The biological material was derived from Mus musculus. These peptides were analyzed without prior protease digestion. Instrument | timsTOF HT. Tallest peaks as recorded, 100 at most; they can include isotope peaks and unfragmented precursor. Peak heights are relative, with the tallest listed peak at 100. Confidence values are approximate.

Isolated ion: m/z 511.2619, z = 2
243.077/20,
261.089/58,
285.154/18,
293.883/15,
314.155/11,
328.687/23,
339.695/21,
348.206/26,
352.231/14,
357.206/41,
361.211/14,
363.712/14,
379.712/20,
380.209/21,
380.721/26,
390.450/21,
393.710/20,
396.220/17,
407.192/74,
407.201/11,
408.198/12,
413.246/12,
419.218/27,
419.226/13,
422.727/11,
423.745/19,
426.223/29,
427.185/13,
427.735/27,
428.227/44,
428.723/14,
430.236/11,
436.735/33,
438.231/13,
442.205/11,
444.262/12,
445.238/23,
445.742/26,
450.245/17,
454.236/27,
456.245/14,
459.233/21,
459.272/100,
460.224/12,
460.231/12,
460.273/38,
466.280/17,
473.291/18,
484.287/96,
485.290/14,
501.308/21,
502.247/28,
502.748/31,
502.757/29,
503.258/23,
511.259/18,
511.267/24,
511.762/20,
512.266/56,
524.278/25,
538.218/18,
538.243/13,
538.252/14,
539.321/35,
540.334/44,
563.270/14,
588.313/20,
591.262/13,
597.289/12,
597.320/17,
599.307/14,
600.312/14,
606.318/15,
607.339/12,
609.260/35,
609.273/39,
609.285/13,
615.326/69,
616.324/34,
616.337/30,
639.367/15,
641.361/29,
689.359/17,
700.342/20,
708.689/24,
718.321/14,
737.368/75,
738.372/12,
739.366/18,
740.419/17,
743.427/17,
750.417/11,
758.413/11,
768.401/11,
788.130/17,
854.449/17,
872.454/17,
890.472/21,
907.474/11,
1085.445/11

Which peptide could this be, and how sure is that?
1. NGLKAMKEM 0.99

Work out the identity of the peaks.
y3 407.192
y4 538.243
y5 609.273
y6 737.368
y8 907.474
y8^2 454.236
b3 285.154
b4 413.246
b5 484.287
b6 615.326
b7 743.427
b8 872.454
b8^2 436.735
y2-H2O 261.089
y5-H2O 591.262
y8-H2O^2 445.238
b4-NH3 396.220
b5-H2O 466.280
b6-H2O 597.320
b8-H2O 854.449
b8-H2O^2 427.735
b8-NH3^2 428.227
prec-H2O^2 502.247
prec-NH3^2 502.748
prec^2 511.259
int(LKAM) 444.262
int(KAMK) 459.272
int(AMKE) 460.224
y3 iso1 408.198
y8-H2O^2 iso1 445.742
int(KAMK) iso1 460.273
b5 iso1 485.290
prec^2 iso1 511.762
b6 iso1 616.324
y6 iso1 738.372